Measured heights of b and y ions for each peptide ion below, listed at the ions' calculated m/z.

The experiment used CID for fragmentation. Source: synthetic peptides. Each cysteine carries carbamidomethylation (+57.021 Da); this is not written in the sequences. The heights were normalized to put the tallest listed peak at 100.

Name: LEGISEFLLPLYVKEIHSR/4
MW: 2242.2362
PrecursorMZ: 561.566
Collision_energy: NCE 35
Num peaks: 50
171.436 2 y4+++
175.119 2 y1
200.109 1 y3++
214.450 1 y5+++
243.134 9 b2
256.651 1 y4++
257.149 1 y6+++
262.151 2 y2
290.171 1 y7+++
300.155 2 b3
321.172 1 y5++
344.526 3 y8+++
382.221 1 y9+++
385.219 6 y6++
399.210 2 y3
413.239 5 b4
414.572 29 y10+++
452.266 11 y11+++
489.961 10 y12+++
500.271 5 b5
512.294 9 y4
516.285 17 y8++
538.984 20 y13+++
572.827 2 y9++
611.009 12 y15+++
621.354 100 y10++
629.314 12 b6
641.337 6 y5
648.703 5 y16+++
661.371 11 b17+++
667.710 58 y17+++
677.896 37 y11++
690.382 6 b18+++
734.438 24 y12++
769.432 3 y6
776.383 13 b7
801.961 2 b14++
807.972 15 y13++
868.500 1 y7
872.493 3 y14++
889.467 17 b8
916.009 14 y15++
923.024 1 b16++
972.551 1 y16++
991.554 1 b17++
1002.551 4 b9
1065.583 1 y18++
1099.603 1 b10
1212.688 1 b11
1241.700 1 y10

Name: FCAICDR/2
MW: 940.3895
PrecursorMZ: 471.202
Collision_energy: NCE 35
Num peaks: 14
175.119 2 y1
282.134 1 y4++
290.146 2 y2
308.106 41 b2
317.652 1 y5++
379.143 18 b3
397.668 8 y6++
450.177 20 y3
492.228 5 b4
563.261 26 y4
634.298 100 y5
652.258 1 b5
767.285 3 b6
794.328 5 y6

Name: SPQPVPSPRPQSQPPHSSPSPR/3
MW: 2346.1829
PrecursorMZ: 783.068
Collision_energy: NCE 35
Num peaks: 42
272.148 1 y5++
272.172 1 y2
313.151 20 b3
359.204 1 y3
384.193 10 y7++
410.203 16 b4
432.720 2 y8++
456.257 9 y4
473.759 2 b9++
481.246 100 y9++
509.272 71 b5
522.285 1 b10++
543.289 11 y5
545.275 3 y10++
586.315 3 b11++
606.325 4 b6
630.321 14 y6
652.821 3 y12++
693.860 20 b13++
701.347 11 y13++
742.386 21 b14++
767.379 17 y7
790.913 3 b15++
827.924 37 y15++
859.442 9 b16++
864.432 17 y8
871.440 6 y16++
946.474 12 b18++
946.510 12 b9
961.485 34 y9
969.501 68 y18++
1038.516 4 b20++
1043.563 1 b10
1087.043 1 b21++
1089.544 1 y10
1130.583 2 y21++
1171.622 4 b11
1176.576 3 y11
1258.654 1 b12
1304.634 1 y12
1386.712 20 b13
1580.818 1 b15

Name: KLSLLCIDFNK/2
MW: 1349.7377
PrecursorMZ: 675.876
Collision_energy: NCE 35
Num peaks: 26
242.186 11 b2
261.156 9 y2
278.197 3 b5++
329.218 4 b3
358.212 5 b6++
398.687 2 y6++
408.224 62 y3
442.302 14 b4
455.229 3 y7++
472.268 4 b8++
523.251 28 y4
555.287 29 y9++
555.386 29 b5
602.823 11 b10++
611.829 17 y10++
636.335 27 y5
715.417 11 b6
796.366 63 y6
828.501 30 b7
909.450 52 y7
943.528 99 b8
1022.534 19 y8
1090.597 25 b9
1109.566 100 y9
1204.639 32 b10
1222.650 68 y10

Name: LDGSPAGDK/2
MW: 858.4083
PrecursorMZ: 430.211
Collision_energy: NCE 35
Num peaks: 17
147.113 3 y1
229.118 37 b2
244.129 2 y5++
262.140 2 y2
286.140 4 b3
316.156 1 y7++
319.161 3 y3
373.172 14 b4
390.198 4 y4
470.225 1 b5
487.251 60 y5
541.262 3 b6
574.283 6 y6
598.283 2 b7
631.305 100 y7
713.310 2 b8
746.332 22 y8

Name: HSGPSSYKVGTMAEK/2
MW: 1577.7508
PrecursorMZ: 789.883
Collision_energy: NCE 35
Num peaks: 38
225.098 10 b2
276.155 7 y2
282.120 9 b3
347.193 13 y3
368.189 1 y7++
379.172 7 b4
422.701 3 b8++
432.236 10 y8++
466.204 6 b5
472.235 59 b9++
478.233 7 y4
551.270 11 b11++
553.237 12 b6
557.284 6 y10++
579.281 10 y5
600.800 14 y11++
616.790 14 b12++
636.302 38 y6
649.326 11 y12++
652.309 6 b13++
677.837 48 y13++
716.830 53 b14++
721.353 100 y14++
735.371 44 y7
844.395 15 b8
863.466 15 y8
943.463 11 b9
1000.485 4 b10
1026.529 16 y9
1101.532 8 b11
1113.561 11 y10
1200.593 9 y11
1232.573 11 b12
1297.646 24 y12
1303.610 14 b13
1354.667 88 y13
1432.653 3 b14
1441.699 12 y14

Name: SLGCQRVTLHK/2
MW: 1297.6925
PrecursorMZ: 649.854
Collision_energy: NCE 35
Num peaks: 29
201.123 1 b2
258.145 1 b3
284.172 9 y2
299.190 1 y5++
351.671 1 b6++
377.240 1 y6++
397.256 5 y3
401.205 1 b7++
418.175 1 b4
441.269 1 y7++
451.729 1 b8++
498.303 8 y4
508.271 3 b9++
521.285 4 y8++
546.234 5 b5
549.795 26 y9++
576.801 100 b10++
597.372 6 y5
606.338 5 y10++
702.335 7 b6
753.473 4 y6
801.404 11 b7
881.532 3 y7
902.451 19 b8
1015.535 90 b9
1041.562 1 y8
1098.584 6 y9
1152.594 28 b10
1211.668 1 y10

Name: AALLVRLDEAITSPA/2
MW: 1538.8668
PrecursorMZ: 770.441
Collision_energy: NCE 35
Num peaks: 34
256.166 1 b3
274.140 13 y3
369.250 1 b4
369.255 1 b7++
375.187 17 y4
468.318 2 b5
488.271 8 y5
491.290 1 b9++
526.809 4 b10++
536.785 1 y10++
559.309 10 y6
583.351 16 b11++
586.320 2 y11++
624.419 24 b6
633.874 8 b12++
642.862 6 y12++
677.390 13 b13++
688.351 7 y7
699.404 15 y13++
725.917 62 b14++
734.922 16 y14++
737.503 6 b7
803.378 2 y8
852.530 10 b8
916.462 5 y9
981.573 19 b9
1052.610 26 b10
1072.563 4 y10
1165.694 89 b11
1171.632 1 y11
1266.742 39 b12
1284.716 1 y12
1353.774 100 b13
1450.826 1 b14

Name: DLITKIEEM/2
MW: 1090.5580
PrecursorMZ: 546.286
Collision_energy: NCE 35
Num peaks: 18
229.118 45 b2
279.101 10 y2
286.176 1 b5++
325.165 1 y5++
342.202 30 b3
407.239 1 b7++
408.144 5 y3
432.231 22 y7++
443.250 13 b4
471.761 6 b8++
521.228 9 y4
571.345 5 b5
649.323 17 y5
684.429 9 b6
750.370 100 y6
813.472 30 b7
863.454 71 y7
942.514 32 b8

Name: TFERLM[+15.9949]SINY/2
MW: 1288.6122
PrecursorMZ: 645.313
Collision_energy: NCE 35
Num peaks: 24
182.081 1 y1
249.123 5 b2
296.124 48 y2
324.179 1 b5++
378.166 1 b3
397.697 2 b6++
409.208 3 y3
441.213 1 b7++
456.734 1 y7++
496.240 19 y4
497.755 10 b8++
521.255 1 y8++
534.267 12 b4
554.776 100 b9++
594.790 1 y9++
647.351 1 b5
756.360 6 y6
794.387 54 b6
881.419 10 b7
912.461 4 y7
994.503 99 b8
1041.503 12 y8
1108.546 7 b9
1188.572 1 y9

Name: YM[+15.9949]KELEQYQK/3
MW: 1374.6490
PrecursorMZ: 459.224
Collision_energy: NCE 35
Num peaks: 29
138.089 1 y2++
147.113 10 y1
220.104 2 b3++
275.171 5 y2
283.650 6 y4++
284.625 3 b4++
311.106 9 b2
341.167 10 b5++
348.172 3 y5++
404.714 8 y6++
405.689 15 b6++
438.235 100 y3
439.201 11 b3
469.235 1 y7++
469.718 2 b7++
533.282 48 y8++
551.250 9 b8++
566.293 36 y4
568.244 6 b4
606.800 79 y9++
615.279 14 b9++
681.328 6 b5
695.336 14 y5
808.420 2 y6
810.370 3 b6
937.463 3 y7
938.429 3 b7
1065.557 1 y8
1101.492 2 b8